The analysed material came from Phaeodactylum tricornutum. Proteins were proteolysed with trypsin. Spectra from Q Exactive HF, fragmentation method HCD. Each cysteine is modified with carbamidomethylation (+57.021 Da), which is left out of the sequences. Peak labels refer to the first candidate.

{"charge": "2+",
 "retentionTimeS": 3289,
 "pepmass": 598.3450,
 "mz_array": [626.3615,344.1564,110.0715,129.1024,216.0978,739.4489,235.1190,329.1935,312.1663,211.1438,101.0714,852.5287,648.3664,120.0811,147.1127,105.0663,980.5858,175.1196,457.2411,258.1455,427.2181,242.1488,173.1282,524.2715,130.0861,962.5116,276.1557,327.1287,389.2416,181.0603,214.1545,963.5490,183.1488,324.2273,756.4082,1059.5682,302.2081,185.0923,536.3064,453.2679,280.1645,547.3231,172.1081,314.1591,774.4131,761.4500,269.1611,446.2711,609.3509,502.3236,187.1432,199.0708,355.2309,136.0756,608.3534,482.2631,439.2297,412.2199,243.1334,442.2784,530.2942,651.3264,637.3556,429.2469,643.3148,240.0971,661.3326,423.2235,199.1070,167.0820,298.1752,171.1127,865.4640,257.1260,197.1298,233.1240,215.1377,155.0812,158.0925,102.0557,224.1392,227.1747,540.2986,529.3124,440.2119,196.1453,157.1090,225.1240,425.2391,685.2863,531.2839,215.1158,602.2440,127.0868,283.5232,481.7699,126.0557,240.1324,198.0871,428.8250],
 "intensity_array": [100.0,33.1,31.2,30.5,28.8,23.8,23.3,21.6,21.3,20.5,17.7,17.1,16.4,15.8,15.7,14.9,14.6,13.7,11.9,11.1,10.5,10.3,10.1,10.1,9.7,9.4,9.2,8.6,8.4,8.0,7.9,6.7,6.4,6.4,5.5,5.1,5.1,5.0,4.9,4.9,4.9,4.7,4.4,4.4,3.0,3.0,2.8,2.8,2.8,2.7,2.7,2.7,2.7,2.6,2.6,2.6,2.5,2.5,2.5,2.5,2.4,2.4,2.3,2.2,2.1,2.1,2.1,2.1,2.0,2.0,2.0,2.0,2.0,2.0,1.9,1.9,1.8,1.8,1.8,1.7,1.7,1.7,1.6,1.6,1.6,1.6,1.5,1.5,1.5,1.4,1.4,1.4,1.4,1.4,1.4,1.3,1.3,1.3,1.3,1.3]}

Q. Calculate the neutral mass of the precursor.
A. With 1.00728 as the proton mass, (m/z − 1.00728) × 2 = 1194.675 Da.

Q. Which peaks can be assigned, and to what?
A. 175.12 y1, 329.19 y3, 442.28 y4, 529.31 y5, 626.36 y6, 739.45 y7, 852.53 y8, 980.59 y9, 216.10 b2, 344.16 b3, 457.24 b4, 157.11 y1-H2O, 158.09 y1-NH3, 215.12 y2-NH3, 312.17 y3-NH3, 608.35 y6-H2O, 198.09 b2-H2O, 199.07 b2-NH3, 327.13 b3-NH3, 439.23 b4-H2O, 440.21 b4-NH3, 429.25 a4, 127.09 int PG-CO, 155.08 int PG, 167.08 int PS-H2O, 183.15 int LP-CO, 185.09 int PS, 211.14 int LP, 214.15 int QL-CO, 227.17 int LL, 242.15 int QL, 257.13 int QQ, 280.16 int LPS-H2O, 298.18 int LPS, 324.23 int LLP, 101.07 imm Q

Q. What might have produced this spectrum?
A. SQQLLPSIPGR (99%)

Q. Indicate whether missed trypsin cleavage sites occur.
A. Missed sites: 0.

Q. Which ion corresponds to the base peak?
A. The ion at m/z 626.3615 is y6, corresponding to the last 6 residues (PSIPGR), charge 1+.